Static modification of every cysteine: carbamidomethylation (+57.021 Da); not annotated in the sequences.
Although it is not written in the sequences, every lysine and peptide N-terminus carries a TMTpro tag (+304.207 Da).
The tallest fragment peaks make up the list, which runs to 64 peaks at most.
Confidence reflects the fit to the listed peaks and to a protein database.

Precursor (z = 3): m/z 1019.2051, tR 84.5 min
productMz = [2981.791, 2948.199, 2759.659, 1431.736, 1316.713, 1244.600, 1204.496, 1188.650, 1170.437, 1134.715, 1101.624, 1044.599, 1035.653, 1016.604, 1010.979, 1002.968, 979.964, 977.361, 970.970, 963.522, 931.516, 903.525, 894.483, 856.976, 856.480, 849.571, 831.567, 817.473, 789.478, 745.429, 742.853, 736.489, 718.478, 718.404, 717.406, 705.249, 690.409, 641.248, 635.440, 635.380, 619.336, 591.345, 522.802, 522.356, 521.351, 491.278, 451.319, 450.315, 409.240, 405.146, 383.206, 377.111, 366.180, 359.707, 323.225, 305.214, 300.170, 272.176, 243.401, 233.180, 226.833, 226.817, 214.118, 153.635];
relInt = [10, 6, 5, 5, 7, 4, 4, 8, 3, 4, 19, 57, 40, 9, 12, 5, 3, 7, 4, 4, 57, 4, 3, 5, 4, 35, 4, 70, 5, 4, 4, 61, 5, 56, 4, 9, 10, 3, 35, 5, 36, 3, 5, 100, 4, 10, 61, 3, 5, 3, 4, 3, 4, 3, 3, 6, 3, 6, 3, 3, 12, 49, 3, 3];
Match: GEQVVNIGSQDM[Oxidation]NDNVWLTLAK
Confidence: 0.99
Lower-ranked matches: nothing close
Intensity explained: 77%
Bond coverage: 17 of 21
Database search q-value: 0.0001
Residues whose order the peaks leave open: G1-E2, M12-N15
Marked peaks: {"214.118": "internal-VN", "272.176": "internal-WL-CO", "300.170": "internal-WL", "305.214": "intact tag", "377.111": "internal-DM[Oxidation]N", "451.319": "y1", "491.278": "b2", "522.356": "y2", "591.345": "a3", "619.336": "b3", "635.440": "y3", "690.409": "a4", "718.404": "b4", "718.478": "y4-H2O", "736.489": "y4", "789.478": "a5", "817.473": "b5", "831.567": "y5-H2O", "849.571": "y5", "903.525": "a6", "931.516": "b6", "1016.604": "a7", "1035.653": "y6", "1044.599": "b7", "1101.624": "b8", "1134.715": "y7", "1188.650": "b9", "1316.713": "b10", "1431.736": "b11"}

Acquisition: The digestion used trypsin. The instrument in this experiment was Orbitrap Fusion Lumos.